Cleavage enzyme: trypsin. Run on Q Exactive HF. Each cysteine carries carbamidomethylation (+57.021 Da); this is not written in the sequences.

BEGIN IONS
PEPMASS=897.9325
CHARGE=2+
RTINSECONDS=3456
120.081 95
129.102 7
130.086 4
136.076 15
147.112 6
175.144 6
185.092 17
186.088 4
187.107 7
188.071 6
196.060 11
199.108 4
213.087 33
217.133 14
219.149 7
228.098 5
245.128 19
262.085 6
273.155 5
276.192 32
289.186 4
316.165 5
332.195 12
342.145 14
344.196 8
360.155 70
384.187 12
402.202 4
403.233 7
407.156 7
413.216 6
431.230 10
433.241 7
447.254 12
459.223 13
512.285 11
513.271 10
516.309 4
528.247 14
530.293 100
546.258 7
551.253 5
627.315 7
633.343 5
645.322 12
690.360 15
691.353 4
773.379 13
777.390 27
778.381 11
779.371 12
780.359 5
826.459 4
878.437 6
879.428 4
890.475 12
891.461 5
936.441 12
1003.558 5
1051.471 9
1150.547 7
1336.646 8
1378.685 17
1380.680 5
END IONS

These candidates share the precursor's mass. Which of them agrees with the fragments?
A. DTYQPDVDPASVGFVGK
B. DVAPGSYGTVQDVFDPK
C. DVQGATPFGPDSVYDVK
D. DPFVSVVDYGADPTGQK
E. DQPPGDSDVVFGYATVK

Option D, DPFVSVVDYGADPTGQK.

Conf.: secure, 99%
Ions assigned:
y(5) 530.293
Imm-F 120.081
b(3) 360.155
b(2) 213.087
internal PF 245.128
a(2) 185.092
Imm-Y 136.076
b(3)-H2O 342.145
internal PF-CO 217.133
b(5)-H2O 528.247
b(4) 459.223
y(8) 773.379
internal PTGQ 384.187
y(3) 332.195
y(9) 936.441
b(6) 645.322
y(5)-H2O 512.285
a(4) 431.230
y(5)-NH3 513.271
y(10) 1051.471
internal PFV 344.196
y(13) 1336.646
b(11) 1150.547
b(5) 546.258
b(6)-H2O 627.315
y(4) 433.241
internal DYGA 407.156
y(1)-H2O 129.102
internal VS 187.107
y(1) 147.112
internal PT 199.108
internal GQ 186.088
y(1)-NH3 130.086